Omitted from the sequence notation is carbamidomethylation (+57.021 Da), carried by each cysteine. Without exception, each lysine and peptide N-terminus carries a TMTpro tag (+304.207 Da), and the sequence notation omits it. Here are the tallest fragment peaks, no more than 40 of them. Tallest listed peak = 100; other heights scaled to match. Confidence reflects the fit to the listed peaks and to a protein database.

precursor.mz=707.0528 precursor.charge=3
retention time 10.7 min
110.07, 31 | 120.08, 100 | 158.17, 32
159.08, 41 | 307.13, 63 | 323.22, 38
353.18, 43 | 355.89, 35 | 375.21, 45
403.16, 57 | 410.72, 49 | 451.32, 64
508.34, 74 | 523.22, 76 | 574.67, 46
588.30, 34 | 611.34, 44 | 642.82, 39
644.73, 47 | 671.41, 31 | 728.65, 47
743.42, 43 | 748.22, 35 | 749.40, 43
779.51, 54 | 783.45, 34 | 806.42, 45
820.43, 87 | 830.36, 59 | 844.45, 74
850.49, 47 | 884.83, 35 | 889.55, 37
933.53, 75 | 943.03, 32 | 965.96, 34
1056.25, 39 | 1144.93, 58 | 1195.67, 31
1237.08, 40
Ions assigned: b5 at 820.43, b6 at 933.53, y2 at 508.34, y1 at 451.32, b4 at 749.40, y3 at 671.41
Proposed peptide: SEVEALLASEDYGK - 0.90
Precursor mass error: +1.1 ppm | Backbone bonds with an ion: 6 of 13 | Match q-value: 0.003 | Taxon: Homo sapiens | Neutral mass: 2118.137 Da | Specificity: one end was not made by the enzyme | Order not shown by the fragments: S1-E4, L7-D11

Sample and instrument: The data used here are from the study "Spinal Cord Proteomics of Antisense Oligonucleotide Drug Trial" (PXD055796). The biological source of the sample is Homo sapiens. The sample: run type: fraction series; material: spinal cord tissue; extract: high-pH reversed-phase peptide fraction; fraction: 62. Proteins were cut into peptides with trypsin. The instrument in this experiment was Orbitrap Astral; ions were fragmented by HCD.